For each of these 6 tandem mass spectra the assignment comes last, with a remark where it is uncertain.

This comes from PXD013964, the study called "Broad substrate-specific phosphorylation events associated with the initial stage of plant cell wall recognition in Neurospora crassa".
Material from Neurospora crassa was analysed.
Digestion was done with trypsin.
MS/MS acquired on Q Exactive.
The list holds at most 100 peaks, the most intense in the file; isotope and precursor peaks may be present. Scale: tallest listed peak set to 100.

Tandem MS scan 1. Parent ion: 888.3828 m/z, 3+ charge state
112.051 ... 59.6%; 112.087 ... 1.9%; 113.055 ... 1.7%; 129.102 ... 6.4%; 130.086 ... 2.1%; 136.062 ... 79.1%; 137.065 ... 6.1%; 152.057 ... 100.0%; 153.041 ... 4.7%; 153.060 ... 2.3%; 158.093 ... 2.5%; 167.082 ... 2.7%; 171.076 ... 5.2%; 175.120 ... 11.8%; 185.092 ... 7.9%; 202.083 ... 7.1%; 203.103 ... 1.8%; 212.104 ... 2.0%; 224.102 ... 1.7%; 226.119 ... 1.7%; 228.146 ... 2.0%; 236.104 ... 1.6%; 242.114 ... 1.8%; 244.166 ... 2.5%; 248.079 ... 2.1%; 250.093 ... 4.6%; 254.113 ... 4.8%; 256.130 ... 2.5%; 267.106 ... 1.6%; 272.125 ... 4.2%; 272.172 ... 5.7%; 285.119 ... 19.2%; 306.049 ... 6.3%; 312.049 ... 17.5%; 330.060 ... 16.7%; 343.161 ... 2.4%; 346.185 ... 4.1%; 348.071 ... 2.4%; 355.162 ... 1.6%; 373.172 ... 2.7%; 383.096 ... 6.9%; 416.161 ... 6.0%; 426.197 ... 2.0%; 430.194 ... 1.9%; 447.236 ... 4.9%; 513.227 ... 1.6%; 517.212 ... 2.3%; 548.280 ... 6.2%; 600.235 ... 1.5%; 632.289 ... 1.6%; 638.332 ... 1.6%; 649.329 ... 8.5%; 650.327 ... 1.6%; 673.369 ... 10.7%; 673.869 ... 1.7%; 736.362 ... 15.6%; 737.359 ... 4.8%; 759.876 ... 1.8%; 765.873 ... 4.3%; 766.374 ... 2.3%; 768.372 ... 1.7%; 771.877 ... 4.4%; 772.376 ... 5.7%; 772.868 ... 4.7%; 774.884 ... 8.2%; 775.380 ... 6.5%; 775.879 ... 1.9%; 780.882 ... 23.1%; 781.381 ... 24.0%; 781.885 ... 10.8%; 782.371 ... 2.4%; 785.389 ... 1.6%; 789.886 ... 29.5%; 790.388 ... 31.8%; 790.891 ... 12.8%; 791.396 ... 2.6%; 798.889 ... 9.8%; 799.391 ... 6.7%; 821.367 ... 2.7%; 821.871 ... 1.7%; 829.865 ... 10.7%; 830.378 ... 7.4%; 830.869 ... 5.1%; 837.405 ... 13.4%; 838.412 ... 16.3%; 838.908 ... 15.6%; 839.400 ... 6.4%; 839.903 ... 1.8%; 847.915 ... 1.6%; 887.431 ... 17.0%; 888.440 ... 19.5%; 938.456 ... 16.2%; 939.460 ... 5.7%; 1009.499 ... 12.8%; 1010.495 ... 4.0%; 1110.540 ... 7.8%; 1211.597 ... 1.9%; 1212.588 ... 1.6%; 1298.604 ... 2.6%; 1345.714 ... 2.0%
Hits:
#1 SNT(+79.97)MTTSTTSATTSTTATTSTTTGNR [tentative]
#2 S(+79.97)NTMTTSTTSATTSTTATTSTTTGNR [speculative]
#3 SNTMTTSTTSAT(+79.97)TSTTATTSTTTGNR [speculative]
#4 SNTMTTS(+79.97)TTSATTSTTATTSTTTGNR [speculative]
Labelled peaks (first sequence): y1 175.120, y3 346.185, y4 447.236, y5 548.280, y6 649.329, y7 736.362, y8 837.405, y9 938.456, y10 1009.499, y11 1110.540, y12 1211.597, y13 1298.604, y24³⁺ 821.367, b2 202.083, b3 383.096, y1-NH3 158.093, b3-H3PO4 285.119, b4-H3PO4 416.161, b5-H3PO4 517.212, R-NH3 immonium 112.087, y6+i 650.327, y7+i 737.359, y9+i 939.460, y10+i 1010.495

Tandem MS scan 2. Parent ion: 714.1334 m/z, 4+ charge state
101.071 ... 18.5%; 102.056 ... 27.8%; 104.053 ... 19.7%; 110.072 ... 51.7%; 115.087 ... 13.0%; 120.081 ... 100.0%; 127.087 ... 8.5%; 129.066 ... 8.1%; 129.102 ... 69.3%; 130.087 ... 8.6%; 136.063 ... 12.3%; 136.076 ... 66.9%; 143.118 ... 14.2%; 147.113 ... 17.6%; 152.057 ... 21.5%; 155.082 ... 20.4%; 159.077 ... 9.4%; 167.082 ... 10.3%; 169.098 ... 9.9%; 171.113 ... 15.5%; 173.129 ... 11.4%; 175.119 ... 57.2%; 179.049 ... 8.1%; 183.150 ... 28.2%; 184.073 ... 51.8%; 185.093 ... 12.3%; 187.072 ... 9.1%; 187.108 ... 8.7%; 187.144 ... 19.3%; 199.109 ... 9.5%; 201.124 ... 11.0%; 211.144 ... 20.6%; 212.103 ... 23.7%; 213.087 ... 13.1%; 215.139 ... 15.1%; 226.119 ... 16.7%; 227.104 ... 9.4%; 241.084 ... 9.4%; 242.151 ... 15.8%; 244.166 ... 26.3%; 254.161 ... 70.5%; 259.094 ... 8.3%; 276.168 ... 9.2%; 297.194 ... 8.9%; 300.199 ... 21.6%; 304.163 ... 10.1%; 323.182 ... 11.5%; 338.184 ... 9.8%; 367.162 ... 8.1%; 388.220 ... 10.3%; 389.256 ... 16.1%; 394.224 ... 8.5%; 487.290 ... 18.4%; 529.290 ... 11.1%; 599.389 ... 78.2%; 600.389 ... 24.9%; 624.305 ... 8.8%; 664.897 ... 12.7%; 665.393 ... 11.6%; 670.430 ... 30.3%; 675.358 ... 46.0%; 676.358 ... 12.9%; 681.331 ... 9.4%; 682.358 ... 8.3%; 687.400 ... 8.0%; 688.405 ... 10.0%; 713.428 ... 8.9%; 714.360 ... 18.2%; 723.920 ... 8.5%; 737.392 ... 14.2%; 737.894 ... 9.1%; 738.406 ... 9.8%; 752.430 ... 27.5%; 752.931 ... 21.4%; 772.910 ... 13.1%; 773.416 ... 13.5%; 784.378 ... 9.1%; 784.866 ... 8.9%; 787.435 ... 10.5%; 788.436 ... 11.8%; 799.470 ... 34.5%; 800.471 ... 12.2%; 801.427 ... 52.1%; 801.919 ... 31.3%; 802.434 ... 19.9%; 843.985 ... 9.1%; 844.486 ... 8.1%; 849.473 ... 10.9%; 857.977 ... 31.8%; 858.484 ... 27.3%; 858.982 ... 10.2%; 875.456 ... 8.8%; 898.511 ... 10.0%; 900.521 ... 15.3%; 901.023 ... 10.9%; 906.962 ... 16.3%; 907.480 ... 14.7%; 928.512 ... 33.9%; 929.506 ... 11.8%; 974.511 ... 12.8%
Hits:
#1 RPS(+79.97)GVAFGAIRPALAGPGGLEEAPILTR [firm]
Explained intensity: 45%
Backbone bonds with an ion: 12 of 27
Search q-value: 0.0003
Protein match: MATE efflux family protein (NCU07720, Q7S8R9)
Labelled peaks: y1 175.119, y2 276.168, y3 389.256, y5 599.389, y5²⁺ 300.199, y6 670.430, y7 799.470, y8 928.512, b2 254.161, b14²⁺ 737.392, b15²⁺ 772.910, b16²⁺ 801.427, b19²⁺ 906.962, y14-NH3²⁺ 682.358, y15-H2O²⁺ 738.406, y18-H2O²⁺ 900.521, b3-H3PO4 323.182, b14-H3PO4²⁺ 688.405, b15-H3PO4²⁺ 723.920, b16-H3PO4²⁺ 752.430, b19-H3PO4²⁺ 857.977, internal GPG 212.103, internal AGP 226.119, internal GAI 242.151, E immonium 102.056, F immonium 120.081, y5+i 600.389, b14²⁺+i 737.894, b16-H3PO4²⁺+i 752.931, b15²⁺+i 773.416, y7+i 800.471, b19-H3PO4²⁺+i 858.484, b19-H3PO4²⁺+2i 858.982, y18-H2O²⁺+i 901.023

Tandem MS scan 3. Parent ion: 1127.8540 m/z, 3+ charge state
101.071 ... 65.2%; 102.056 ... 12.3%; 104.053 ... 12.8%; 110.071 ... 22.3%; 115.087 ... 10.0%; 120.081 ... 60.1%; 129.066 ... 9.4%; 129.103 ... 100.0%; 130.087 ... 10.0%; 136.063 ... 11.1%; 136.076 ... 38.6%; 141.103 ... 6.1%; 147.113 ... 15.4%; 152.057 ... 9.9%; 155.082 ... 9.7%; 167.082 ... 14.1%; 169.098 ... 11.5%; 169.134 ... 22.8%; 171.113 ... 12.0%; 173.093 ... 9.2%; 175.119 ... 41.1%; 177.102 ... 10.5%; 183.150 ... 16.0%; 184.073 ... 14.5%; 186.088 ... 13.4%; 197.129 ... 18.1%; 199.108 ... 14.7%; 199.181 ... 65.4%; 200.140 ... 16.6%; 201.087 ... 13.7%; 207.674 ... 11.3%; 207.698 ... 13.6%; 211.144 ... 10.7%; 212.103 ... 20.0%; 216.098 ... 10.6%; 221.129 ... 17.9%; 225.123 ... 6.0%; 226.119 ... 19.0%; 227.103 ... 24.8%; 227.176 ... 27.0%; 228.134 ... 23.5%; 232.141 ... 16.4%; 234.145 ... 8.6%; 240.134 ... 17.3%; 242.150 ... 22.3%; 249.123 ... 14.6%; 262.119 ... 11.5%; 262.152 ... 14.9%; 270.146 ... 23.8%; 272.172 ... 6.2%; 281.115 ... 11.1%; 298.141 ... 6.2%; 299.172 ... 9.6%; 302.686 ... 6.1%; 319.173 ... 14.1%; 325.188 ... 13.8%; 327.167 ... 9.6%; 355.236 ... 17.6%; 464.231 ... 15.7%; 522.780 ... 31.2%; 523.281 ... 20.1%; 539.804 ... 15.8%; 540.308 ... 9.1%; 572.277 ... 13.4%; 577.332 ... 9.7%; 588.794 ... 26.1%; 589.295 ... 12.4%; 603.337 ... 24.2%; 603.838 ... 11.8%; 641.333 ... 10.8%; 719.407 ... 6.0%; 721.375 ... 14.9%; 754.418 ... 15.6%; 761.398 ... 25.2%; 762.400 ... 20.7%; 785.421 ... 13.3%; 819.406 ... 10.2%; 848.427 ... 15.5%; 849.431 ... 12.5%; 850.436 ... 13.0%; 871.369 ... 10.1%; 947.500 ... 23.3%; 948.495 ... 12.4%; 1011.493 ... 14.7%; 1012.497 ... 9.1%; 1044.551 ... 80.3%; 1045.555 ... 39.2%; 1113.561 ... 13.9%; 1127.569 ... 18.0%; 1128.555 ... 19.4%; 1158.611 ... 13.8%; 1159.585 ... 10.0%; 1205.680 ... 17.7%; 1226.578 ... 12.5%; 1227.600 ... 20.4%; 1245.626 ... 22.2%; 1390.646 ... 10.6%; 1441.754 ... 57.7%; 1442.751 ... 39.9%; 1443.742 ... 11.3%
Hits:
#1 LLQGSS(+79.97)DDAGDGSESEIAKPVSNPPMSSILGSR [speculative]
#2 LLQGSSDDAGDGSES(+79.97)EIAKPVSNPPMSSILGSR [speculative]
#3 LLQGS(+79.97)SDDAGDGSESEIAKPVSNPPMSSILGSR [speculative]
#4 LLQGSSDDAGDGS(+79.97)ESEIAKPVSNPPMSSILGSR [speculative]
Protein match: non-specific serine/threonine protein kinase (stk-40, Q7SBQ8)
Labelled peaks (first sequence): y1 175.119, y2 262.152, y3 319.173, y7 719.407, y9 947.500, y10 1044.551, y10²⁺ 522.780, y12 1245.626, y14 1441.754, y14²⁺ 721.375, y15²⁺ 785.421, b2 227.176, b3 355.236, y22-NH3²⁺ 1113.561, a2 199.181, internal LQG 299.172, Q immonium 101.071, E immonium 102.056, M immonium 104.053, y10²⁺+i 523.281, y9+i 948.495, y10+i 1045.555, y14+i 1442.751, y14+2i 1443.742

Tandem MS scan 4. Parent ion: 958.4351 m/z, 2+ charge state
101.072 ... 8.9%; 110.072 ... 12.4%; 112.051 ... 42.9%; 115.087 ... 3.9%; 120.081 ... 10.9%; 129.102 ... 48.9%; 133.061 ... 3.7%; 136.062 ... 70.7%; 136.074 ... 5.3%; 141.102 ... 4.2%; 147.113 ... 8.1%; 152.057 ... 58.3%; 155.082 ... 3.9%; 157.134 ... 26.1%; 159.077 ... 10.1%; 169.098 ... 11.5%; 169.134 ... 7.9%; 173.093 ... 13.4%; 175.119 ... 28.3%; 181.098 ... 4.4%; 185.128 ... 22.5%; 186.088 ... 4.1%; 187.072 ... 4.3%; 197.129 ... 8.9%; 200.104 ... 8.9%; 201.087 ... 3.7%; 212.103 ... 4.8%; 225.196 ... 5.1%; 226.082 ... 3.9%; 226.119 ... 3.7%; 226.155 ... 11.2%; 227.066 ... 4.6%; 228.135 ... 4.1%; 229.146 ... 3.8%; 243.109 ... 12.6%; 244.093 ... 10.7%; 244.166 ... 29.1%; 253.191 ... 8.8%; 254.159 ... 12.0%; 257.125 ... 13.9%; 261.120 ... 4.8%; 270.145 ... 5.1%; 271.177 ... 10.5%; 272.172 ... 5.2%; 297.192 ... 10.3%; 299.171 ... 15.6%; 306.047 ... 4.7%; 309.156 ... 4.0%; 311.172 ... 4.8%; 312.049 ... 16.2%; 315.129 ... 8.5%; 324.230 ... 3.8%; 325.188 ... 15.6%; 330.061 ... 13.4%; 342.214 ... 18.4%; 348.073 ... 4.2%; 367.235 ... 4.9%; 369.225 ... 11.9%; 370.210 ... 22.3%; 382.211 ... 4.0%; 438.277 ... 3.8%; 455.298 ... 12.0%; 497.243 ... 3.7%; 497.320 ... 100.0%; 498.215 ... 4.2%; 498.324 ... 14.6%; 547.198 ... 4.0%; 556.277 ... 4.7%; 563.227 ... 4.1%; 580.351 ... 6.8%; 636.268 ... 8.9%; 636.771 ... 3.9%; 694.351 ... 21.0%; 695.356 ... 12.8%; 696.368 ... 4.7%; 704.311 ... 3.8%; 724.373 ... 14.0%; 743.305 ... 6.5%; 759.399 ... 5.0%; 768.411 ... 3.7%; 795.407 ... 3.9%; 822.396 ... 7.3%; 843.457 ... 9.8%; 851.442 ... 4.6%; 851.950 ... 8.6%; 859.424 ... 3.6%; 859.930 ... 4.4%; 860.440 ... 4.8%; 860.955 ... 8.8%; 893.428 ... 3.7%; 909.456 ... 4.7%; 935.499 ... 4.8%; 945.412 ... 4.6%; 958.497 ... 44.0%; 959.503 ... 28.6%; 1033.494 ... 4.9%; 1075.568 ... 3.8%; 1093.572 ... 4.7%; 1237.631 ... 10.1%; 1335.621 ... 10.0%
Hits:
#1 ALAGGLGSGTAS(+79.97)AGST(+79.97)PRPK [fair]
#2 ALAGGLGSGT(+79.97)ASAGST(+79.97)PRPK [speculative]
#3 ALAGGLGS(+79.97)GTASAGST(+79.97)PRPK [speculative]
Protein match: G-patch domain-containing protein (NCU06950, Q7S0X4)
Labelled peaks (first sequence): y1 147.113, y2 244.166, y4 497.320, y7 822.396, y8 893.428, b2 185.128, b5 370.210, y1-H2O 129.102, y2-H2O 226.155, y5-H3PO4 580.351, y10-H3PO4 1033.494, y12-H2O²⁺ 636.268, y14-H3PO4 1335.621, a2 157.134, a5 342.214, p-H3PO4²⁺ 909.456, internal AGG 186.088, internal GGL 228.135, internal LAGG 299.171, y4+i 498.324, y12-H2O²⁺+i 636.771

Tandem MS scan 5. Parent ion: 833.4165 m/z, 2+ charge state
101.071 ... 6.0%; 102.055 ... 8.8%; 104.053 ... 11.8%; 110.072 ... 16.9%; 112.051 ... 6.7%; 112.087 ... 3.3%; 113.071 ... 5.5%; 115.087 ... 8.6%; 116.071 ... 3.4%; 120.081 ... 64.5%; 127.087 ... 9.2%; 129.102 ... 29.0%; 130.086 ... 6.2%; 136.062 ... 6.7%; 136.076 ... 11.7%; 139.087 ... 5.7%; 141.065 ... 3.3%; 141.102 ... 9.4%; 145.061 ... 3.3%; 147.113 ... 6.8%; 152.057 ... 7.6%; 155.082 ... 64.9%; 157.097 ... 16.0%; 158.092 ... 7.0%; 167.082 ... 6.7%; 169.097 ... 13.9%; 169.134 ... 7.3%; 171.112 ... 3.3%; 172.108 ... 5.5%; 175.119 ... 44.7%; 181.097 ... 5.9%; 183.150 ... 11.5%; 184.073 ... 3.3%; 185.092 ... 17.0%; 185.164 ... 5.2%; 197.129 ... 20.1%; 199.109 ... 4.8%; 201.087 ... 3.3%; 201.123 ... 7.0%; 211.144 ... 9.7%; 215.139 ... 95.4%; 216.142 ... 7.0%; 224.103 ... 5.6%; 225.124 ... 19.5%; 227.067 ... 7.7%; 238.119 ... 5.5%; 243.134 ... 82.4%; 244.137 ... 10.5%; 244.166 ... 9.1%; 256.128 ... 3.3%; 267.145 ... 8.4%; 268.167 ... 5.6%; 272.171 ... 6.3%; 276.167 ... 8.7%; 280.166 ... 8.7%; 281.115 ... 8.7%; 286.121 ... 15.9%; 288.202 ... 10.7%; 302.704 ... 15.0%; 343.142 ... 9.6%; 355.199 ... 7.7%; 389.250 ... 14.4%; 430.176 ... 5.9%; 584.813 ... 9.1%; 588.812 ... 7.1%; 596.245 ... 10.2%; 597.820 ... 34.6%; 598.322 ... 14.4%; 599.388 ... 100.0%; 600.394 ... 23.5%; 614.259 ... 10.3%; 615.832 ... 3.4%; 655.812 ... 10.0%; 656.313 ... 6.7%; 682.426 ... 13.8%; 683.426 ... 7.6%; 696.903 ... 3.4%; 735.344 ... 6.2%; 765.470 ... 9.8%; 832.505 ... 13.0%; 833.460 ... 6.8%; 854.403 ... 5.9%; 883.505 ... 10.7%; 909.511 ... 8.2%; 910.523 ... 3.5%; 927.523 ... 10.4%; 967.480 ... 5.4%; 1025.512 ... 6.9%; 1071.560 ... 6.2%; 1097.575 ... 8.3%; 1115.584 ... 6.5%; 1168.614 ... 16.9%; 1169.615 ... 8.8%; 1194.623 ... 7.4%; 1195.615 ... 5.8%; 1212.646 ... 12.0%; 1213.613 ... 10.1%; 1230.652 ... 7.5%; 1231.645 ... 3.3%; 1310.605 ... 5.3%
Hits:
#1 ELIPGMGSTT(+79.97)PITIR [good]
#2 ELIPGMGS(+79.97)TTPITIR [speculative]
Explained intensity: 42%
Backbone bonds with an ion: 7 of 14
Protein match: Dock180 protein (NCU09492, V5IQD4)
Labelled peaks (first sequence): y1 175.119, y2 288.202, y3 389.250, y5 599.388, y9 1025.512, y12²⁺ 655.812, b2 243.134, y1-NH3 158.092, y6-H3PO4 682.426, y9-H3PO4 927.523, y11-H3PO4 1115.584, y12-H3PO4 1212.646, b2-H2O 225.124, a1 102.055, a2 215.139, internal IPG 268.167, internal PGM 286.121, internal PGMG 343.142, internal PGMGS 430.176, M immonium 104.053, R-NH3 immonium 112.087, a2+i 216.142, b2+i 244.137, y5+i 600.394, y12²⁺+i 656.313, y6-H3PO4+i 683.426

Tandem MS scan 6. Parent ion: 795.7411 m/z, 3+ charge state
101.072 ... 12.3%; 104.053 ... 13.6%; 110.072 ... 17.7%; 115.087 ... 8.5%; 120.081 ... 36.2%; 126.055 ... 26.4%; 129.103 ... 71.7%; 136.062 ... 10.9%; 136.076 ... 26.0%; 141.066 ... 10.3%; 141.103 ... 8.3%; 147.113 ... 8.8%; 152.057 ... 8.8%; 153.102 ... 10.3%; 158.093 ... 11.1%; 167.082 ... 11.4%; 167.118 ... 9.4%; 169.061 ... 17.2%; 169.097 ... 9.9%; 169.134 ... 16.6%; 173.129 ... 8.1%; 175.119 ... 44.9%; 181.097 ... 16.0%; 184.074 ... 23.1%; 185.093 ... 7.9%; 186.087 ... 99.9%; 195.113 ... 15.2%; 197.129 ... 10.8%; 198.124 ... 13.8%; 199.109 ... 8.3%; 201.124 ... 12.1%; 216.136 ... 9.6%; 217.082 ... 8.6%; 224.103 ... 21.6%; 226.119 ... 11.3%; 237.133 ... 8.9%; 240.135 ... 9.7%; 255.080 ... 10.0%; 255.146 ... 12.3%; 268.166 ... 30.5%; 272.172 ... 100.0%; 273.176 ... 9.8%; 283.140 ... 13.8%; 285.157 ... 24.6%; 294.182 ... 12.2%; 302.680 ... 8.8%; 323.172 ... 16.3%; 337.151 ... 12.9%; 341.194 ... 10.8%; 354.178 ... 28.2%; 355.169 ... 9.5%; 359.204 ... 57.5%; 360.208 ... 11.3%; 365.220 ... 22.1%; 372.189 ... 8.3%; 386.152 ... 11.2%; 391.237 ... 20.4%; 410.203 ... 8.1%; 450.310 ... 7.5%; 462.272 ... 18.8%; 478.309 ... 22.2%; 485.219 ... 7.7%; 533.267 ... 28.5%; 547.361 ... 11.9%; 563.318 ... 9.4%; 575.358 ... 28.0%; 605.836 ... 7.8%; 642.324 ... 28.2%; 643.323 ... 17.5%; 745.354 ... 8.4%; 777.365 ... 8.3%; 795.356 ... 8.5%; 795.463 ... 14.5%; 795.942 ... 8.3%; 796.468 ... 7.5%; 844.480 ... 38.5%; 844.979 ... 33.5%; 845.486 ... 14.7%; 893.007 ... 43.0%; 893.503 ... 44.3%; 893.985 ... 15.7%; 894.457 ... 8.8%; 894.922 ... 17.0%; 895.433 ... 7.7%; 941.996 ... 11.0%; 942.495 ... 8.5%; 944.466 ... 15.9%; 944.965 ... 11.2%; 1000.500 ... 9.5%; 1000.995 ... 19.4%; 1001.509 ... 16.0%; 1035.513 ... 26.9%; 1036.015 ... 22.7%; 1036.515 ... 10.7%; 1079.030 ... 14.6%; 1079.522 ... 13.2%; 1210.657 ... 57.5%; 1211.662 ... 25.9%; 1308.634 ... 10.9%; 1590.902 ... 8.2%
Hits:
#1 ANVSMPPPVALPQAS(+79.97)SSLAKSPR [speculative]
#2 ANVSMPPPVALPQASS(+79.97)SLAKSPR [speculative]
#3 ANVSMPPPVALPQASSS(+79.97)LAKSPR [speculative]
#4 ANVSMPPPVALPQASSSLAKS(+79.97)PR [speculative]
Protein match: Inositol hexakisphosphate and diphosphoinositol-pentakisphosphate kinase (NCU07010, V5IPD8)
Labelled peaks (first sequence): y1 175.119, y2 272.172, y3 359.204, y12 1308.634, y18²⁺ 941.996, b2 186.087, b3 285.157, b4 372.189, y2-NH3 255.146, y3-H2O 341.194, y12-H3PO4 1210.657, y12-H3PO4²⁺ 605.836, y16-H3PO4 1590.902, y17-H3PO4²⁺ 844.480, y18-H3PO4²⁺ 893.007, b2-NH3 169.061, b4-H2O 354.178, b5-H2O 485.219, b8-NH3 777.365, a2 158.093, internal PVA 268.166, internal PPV 294.182, internal PPVA 365.220, internal PPPV 391.237, internal PPPVA 462.272, internal PPPVAL 575.358, Q immonium 101.072, M immonium 104.053, y2+i 273.176, y3+i 360.208, y17-H3PO4²⁺+i 844.979, y17-H3PO4²⁺+2i 845.486, y18-H3PO4²⁺+i 893.503, y18²⁺+i 942.495, y12-H3PO4+i 1211.662